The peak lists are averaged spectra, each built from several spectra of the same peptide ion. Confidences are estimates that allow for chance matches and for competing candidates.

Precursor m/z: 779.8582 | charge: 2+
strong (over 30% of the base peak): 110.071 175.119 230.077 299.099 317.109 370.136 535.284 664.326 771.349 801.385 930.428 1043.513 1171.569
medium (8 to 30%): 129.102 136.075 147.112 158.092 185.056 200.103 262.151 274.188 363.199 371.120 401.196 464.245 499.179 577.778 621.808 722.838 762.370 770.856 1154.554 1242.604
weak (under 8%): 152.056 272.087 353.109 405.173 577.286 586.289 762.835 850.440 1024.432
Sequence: NN[+0.9840]SAQLEHEATTSR (prob. 85%) or N[+0.9840]NSAQLEHEATTSR (prob. 10%)
The peaks do not settle the modification site.
PTMs: deamidation on N2; Molecular formula: C61H99N21O27; Calculated mass: 1557.7019 Da; Bond coverage: 13 of 13; Organism: Escherichia coli; Order not fixed by the main ion series: none
Annotation under the best match: 175.119 (y1), 262.151 (y2), 363.199 (y3), 464.245 (y4), 535.284 (y5), 664.326 (y6), 801.385 (y7), 401.196 (y7++), 930.428 (y8), 1043.513 (y9), 1171.569 (y10), 586.289 (y10++), 1242.604 (y11), 621.808 (y11++), 722.838 (y13++), 230.077 (b2), 317.109 (b3), 1024.432 (b9), 158.092 (y1-NH3), 1154.554 (y10-NH3), 577.286 (y10-H2O++), 577.778 (y10-NH3++), 299.099 (b3-H2O), 370.136 (b4-H2O), 371.120 (b4-NH3), 499.179 (b5-NH3), 770.856 (precursor-H2O++), 771.349 (precursor-NH3++), 200.103 (internal AQ), 110.071 (immonium H)

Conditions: Material from Escherichia coli was analysed. MS/MS fragmentation: HCD.